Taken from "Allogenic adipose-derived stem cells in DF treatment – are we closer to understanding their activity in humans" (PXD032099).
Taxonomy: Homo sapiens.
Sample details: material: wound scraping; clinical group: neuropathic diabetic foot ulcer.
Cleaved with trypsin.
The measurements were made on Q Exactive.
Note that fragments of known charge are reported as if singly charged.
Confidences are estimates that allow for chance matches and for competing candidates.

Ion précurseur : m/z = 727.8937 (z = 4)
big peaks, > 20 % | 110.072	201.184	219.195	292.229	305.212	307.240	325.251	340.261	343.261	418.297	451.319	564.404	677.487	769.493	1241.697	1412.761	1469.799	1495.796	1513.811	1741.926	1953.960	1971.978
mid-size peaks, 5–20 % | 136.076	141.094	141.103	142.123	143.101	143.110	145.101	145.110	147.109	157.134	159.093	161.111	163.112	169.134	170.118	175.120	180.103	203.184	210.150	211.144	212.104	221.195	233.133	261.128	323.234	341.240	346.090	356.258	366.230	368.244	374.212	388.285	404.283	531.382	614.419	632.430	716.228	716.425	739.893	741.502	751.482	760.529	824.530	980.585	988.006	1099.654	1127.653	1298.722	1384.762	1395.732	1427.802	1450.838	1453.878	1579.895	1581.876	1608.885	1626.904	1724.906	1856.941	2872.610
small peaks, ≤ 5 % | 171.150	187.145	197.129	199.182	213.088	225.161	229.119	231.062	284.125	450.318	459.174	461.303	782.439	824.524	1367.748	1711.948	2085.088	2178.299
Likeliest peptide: (itraq8)-IITHPNFNGNTLDN(deam)DIM(ox)LIK(itraq8), probability 95%
Intensity explained: 54% | Bonds covered: 18 of 19 | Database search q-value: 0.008 | Source protein: Trypsin (P00761) | Location: 78-97 | Protein's organism: Sus scrofa | Neutral mass: 2907.546 Da | Order taken from the database: P5-N6
Matched peaks: 451.319 [y1], 564.404 [y2], 1495.796 [b11-H2O], 1513.811 [b11], 1971.978 [b15], 1412.761 [b10], 1741.926 [b13], 677.487 [y3], 418.297 [b1], 769.493 [b4], 110.072 [imm(H)], 305.212 [tag ion], 1241.697 [b8], 1953.960 [b15-H2O], 1298.722 [b9], 346.090 [int DN(deam)D], 531.382 [b2], 1626.904 [b12], 980.585 [b6], 233.133 [int IM(ox)-CO], 261.128 [int IM(ox)], 632.430 [b3], 1724.906 [b13-NH3], 1608.885 [b12-H2O], 760.529 [y4-CH4SO], 614.419 [b3-H2O], 374.212 [int IM(ox)L], 1127.653 [b7], 1395.732 [b10-NH3], 1384.762 [a10], 751.482 [b4-H2O], 212.104 [int PN], 1856.941 [b14], 1099.654 [a7], 231.062 [int DN(deam)], 824.524 [y4], 459.174 [int LDN(deam)D], 229.119 [int LD]